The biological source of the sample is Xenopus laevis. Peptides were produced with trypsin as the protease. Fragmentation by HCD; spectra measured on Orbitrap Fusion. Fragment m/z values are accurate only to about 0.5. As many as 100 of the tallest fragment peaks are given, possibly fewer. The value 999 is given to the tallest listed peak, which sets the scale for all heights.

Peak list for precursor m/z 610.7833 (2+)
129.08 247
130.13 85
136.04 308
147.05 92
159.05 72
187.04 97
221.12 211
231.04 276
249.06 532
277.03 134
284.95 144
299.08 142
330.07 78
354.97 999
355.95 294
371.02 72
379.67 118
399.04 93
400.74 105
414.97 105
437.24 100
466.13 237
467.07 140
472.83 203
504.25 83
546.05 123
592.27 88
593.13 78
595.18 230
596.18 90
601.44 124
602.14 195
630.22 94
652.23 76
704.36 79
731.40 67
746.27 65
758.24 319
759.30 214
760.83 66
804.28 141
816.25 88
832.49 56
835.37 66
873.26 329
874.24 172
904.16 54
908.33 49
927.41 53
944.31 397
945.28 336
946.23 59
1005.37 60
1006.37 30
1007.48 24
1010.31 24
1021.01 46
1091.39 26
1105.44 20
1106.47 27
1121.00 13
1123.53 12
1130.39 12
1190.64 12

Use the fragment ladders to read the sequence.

The precursor, m/z 610.7833 with charge state 2+, has neutral mass 1219.552 Da.

y series read C-terminus first; origin at water plus a proton (19.018):
y1 147.05: +128.03 = K/Q
y3 466.13: +319.08 = a gap (could be R + Y, in either order)
y4 595.18: +129.05 = E
y5 758.24: +163.06 = Y
y6 873.26: +115.02 = D
y7 944.31: +71.05 = A
y8 1091.39: +147.08 = F
From the final y ion to the whole peptide (MH+): 129.17 = E

Combined: EFADYE{319.08}(K/Q). These steps give only the mass of each gap.

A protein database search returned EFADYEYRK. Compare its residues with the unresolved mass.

YR accounts for the 319.08 gap (calc. 319.164).
Peptide mass: 1219.551 Da (calculated).

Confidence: near certain
Annotated peaks: 136.04 -> immonium Y, 147.05 -> y1, 249.06 -> a2, 277.03 -> b2, 330.07 -> b3-H2O, 379.67 -> y5 2+, 437.24 -> y6 2+, 466.13 -> y3, 472.83 -> y7 2+, 546.05 -> y8 2+, 595.18 -> y4, 596.18 -> y4 13C, 758.24 -> y5, 873.26 -> y6, 874.24 -> y6 13C, 927.41 -> y7-NH3, 944.31 -> y7, 1091.39 -> y8